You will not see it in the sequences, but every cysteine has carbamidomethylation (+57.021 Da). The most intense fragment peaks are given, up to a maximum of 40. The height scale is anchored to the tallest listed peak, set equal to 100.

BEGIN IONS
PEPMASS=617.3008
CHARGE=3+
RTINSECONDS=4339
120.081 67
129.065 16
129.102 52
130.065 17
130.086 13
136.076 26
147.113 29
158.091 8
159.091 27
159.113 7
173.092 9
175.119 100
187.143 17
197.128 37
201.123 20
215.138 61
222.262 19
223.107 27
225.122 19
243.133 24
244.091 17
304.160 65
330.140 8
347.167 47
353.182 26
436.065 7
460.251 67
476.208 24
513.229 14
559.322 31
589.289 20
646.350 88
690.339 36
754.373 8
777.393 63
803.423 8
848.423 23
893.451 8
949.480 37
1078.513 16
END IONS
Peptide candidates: {"EIQSSNLETAMSVIGDR": 0.99}
PTMs: none
Elemental formula: C75H128N22O30S
Protein's organism: Mus musculus
Order taken from the database: E1-I2, Q3-L7, G15-D16
Fragment assignments: 158.091 y1-17, 173.092 TA internal, 175.119 y1, 215.138 a2, 225.122 b2-18, 243.133 b2, 330.140 y3-17, 347.167 y3, 353.182 b3-18, 460.251 y4, 559.322 y5, 646.350 y6, 754.373 b7-18, 777.393 y7, 848.423 y8, 949.480 y9, 1078.513 y10

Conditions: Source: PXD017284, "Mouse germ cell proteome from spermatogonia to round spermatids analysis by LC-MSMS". Sample origin: Mus musculus. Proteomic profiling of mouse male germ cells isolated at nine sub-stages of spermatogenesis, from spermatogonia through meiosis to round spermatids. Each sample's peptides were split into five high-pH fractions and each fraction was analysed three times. Sample conditions: material: male germ cells; time: round spermatids; fraction: fraction 1. The protease here was trypsin. Spectra from Q Exactive HF, fragmentation method HCD.